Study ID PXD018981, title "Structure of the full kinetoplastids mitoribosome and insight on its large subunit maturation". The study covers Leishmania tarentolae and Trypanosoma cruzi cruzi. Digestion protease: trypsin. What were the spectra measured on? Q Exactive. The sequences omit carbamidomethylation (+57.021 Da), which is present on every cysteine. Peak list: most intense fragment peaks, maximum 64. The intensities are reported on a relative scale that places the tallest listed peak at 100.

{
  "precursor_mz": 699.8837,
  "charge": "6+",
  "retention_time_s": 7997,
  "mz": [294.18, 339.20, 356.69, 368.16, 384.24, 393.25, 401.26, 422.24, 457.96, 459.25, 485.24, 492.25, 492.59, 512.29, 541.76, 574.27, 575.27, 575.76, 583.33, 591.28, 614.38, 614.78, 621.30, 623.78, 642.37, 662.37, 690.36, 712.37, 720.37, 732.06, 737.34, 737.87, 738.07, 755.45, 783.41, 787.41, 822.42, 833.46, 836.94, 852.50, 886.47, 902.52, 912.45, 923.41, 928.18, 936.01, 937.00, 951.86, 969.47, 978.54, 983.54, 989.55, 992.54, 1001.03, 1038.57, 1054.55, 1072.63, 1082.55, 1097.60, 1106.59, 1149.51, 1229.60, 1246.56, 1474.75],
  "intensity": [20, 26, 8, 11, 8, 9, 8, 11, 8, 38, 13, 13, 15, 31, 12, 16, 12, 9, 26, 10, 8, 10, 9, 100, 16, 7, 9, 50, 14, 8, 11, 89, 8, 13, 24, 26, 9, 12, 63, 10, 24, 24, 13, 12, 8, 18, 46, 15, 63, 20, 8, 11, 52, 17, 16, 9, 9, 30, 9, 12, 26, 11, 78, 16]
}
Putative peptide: RLNQAEAEGIFLAGRPFIPLQTVVVPQGRVDEYHVFK
Confidence: confident
Lower-ranked matches: n/a
Modifications: none
Error: +1.1 ppm
Matched intensity: 54%
Cleavages seen: 19 of 36
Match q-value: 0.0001
Neutral mass: 4193.259 Da
Stretches of unproven order: R1-N3, F11-F17, P19-L20, P26-D31, E32-H34, F36-K37
Assigned peaks: 294.18 y(2), 339.20 internal PLQ, 356.69 b(6)(2+), 384.24 b(3), 393.25 y(3), 485.24 b(9)(2+), 492.25 y(12)(3+), 492.59 y(12)(3+) isotope, 512.29 b(4), 583.33 b(5), 712.37 b(6), 737.87 y(12)(2+), 783.41 b(7), 787.41 y(13)(2+), 822.42 y(6), 836.94 y(14)(2+), 886.47 y(15)(2+), 912.45 b(8), 936.01 b(17)(2+), 937.00 y(16)(2+), 969.47 b(9), 983.54 b(18)-18(2+), 992.54 b(18)(2+), 1001.03 y(17)(2+), 1054.55 a(10), 1082.55 b(10), 1097.60 b(20)(2+), 1474.75 y(12)